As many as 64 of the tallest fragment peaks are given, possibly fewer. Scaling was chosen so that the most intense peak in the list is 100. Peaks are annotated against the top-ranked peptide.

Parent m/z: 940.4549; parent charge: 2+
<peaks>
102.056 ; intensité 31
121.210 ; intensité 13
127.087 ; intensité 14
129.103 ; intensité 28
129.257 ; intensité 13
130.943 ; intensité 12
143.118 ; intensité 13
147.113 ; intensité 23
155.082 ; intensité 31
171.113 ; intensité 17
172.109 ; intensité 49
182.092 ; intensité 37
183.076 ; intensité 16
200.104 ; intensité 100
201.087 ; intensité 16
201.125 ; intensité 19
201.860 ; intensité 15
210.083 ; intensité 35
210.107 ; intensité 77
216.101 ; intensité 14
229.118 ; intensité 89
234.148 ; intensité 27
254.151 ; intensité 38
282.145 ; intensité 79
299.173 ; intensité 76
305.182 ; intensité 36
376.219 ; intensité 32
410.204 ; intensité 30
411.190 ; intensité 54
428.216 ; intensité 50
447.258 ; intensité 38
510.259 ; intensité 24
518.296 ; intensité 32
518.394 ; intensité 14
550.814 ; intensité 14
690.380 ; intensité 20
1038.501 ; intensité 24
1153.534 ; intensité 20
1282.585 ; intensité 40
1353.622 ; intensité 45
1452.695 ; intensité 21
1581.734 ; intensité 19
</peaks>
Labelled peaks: y1 +K at 147.113, y2 +S at 234.148, y3 +A at 305.182, y4 +A at 376.219, y5 +A at 447.258, y6 +A at 518.296, y8 +TA at 690.380, y11 +SFN at 1038.501, y12 +N(+0.98) at 1153.534, y13 +E at 1282.585, y14 +A at 1353.622, y15 +V at 1452.695, y16 +E at 1581.734, b2 +QA at 200.104, b3 +V at 299.173, b4 +E at 428.216, y1-H2O at 129.103, b2-H2O at 182.092, b2-NH3 at 183.076, b3-NH3 at 282.145, b4-H2O at 410.204, b4-NH3 at 411.190, b5-NH3 at 510.259, a2 at 172.109, int AV-CO at 143.118, int AV at 171.113, int AE at 201.087, int VE-CO at 201.125, int VE at 229.118, Imm-E at 102.056
Putative peptide: QAVEVAEN(+0.98)SFNTAAAAASK
Match probability: 55%
Other candidates: QAVEVAENSFN(+0.98)TAAAAASK - 40%
Source protein: Phasin (phaP2, Q7WXD2)
Position in protein: 155-173
Species: Cupriavidus necator

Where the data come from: Species of origin: Cupriavidus necator H16. Conditions of this sample: strain: Re2058/pCB113 (derived from H16); material: promoter pull-down eluate from crude protein extract; medium: mineral salts medium with canola oil and urea; treatment: promoter DNA pull-down. Cleavage enzyme: trypsin. The experiment used Q Exactive HF as its mass spectrometer. Note that fragments of known charge are reported as if singly charged.